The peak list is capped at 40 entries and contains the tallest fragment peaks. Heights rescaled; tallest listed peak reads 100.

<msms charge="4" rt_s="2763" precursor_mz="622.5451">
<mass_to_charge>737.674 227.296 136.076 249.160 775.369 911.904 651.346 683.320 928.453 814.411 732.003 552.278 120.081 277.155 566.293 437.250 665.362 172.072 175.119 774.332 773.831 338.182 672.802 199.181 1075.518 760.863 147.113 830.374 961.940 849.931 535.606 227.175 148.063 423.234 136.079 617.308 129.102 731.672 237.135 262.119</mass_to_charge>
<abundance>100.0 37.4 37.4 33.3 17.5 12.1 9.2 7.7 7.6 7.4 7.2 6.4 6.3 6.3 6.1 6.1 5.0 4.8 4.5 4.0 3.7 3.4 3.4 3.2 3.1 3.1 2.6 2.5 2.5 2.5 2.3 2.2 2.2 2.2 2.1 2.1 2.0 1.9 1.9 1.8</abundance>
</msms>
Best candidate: YIYNREEYARFDSDVEVYR (90%)
Elemental formula: C112H159N29O36
Monoisotopic mass: 2486.1503 Da
Error: +0.4 ppm
Bond coverage: 8 of 18
Source protein: HLA class II histocompatibility antigen, DQ beta 1 chain (HLA-DQB1, P01920)
Residues: 62-80
Taxon: Homo sapiens
Annotated peaks: y17+++ 737.67, imm. Y 136.08, a2+ 249.16, y18+++ 775.37, b14++ 911.90, y16+++ 683.32, imm. F 120.08, b2+ 277.16, y4+ 566.29, y3+ 437.25, y5+ 665.36, y1+ 175.12, y2+ 338.18

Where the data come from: Sample source (organism): Homo sapiens. Carotid endarterectomy specimens from symptomatic and asymptomatic patients were dissected into the maximally diseased plaque zone and adjacent marginal zones. Extracellular vesicles were isolated from each region and profiled by label-free proteomics alongside a subset of intact tissues. The aim is to see how the plaque vesicle proteome differs by symptom status and tissue region. Proteins were proteolysed with trypsin. Mass spectrometer Orbitrap Exploris 480, fragmentation HCD.